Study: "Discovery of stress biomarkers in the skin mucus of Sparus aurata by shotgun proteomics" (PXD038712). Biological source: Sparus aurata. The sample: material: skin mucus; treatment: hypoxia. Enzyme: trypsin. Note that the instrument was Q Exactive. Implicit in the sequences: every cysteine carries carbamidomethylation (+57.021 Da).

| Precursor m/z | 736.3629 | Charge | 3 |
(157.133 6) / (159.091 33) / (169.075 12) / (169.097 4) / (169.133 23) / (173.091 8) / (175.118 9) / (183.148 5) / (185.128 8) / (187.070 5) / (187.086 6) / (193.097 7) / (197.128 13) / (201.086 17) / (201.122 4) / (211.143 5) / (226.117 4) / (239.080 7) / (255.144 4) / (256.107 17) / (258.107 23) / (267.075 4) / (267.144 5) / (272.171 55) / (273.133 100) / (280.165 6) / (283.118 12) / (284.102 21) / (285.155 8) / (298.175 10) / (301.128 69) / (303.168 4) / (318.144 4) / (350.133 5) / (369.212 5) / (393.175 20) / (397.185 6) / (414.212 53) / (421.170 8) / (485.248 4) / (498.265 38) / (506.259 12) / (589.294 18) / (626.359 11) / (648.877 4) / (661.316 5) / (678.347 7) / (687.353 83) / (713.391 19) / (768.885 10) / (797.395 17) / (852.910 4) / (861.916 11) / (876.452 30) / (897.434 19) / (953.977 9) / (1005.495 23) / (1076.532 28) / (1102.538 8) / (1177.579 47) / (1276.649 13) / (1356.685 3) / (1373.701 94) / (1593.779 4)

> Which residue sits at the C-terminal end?
Arginine, R.

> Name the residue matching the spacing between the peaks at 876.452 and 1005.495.
A residue mass of 129.043, that of glutamate (E), matches the observed gap of 129.043.

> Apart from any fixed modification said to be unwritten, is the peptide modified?
No, none.

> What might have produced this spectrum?
NWLAEGYPVTAEYSKPEPR
P(correct): 99%

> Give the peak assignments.
273.133 a2
1373.701 y12
687.353 y12++
301.128 b2
272.171 y2
414.212 b3
1177.579 y10
498.265 y4
159.091 Imm-W
876.452 y7
1076.532 y9
169.133 int(PV-CO)
1005.495 y8
258.107 int(AEG)
284.102 b2-NH3
897.434 y16++
713.391 y6
589.294 y10++
201.086 int(AE)
797.395 y14++
197.128 int(PV)
1276.649 y11
283.118 b2-H2O
861.916 y15++
626.359 y5
298.175 int(PVT)
768.885 y13++
953.977 y17++
175.118 y1
185.128 int(LA)
173.091 int(TA)
421.170 int(AEGY)
678.347 y12-H2O++
280.165 int(PVT-H2O)
157.133 int(LA-CO)
397.185 b3-NH3
369.212 int(PVTA)
661.316 int(PVTAEY)
350.133 int(EGY)
187.070 int(EG)
201.122 int(VT)
255.144 y2-NH3
318.144 int(GYP)
852.910 y15-H2O++
1593.779 y14
485.248 b4
1356.685 y12-NH3

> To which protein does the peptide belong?
Sulfurtransferase (TST, A0A671WJ80), residues 159 to 177.

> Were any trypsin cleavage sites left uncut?
None were missed.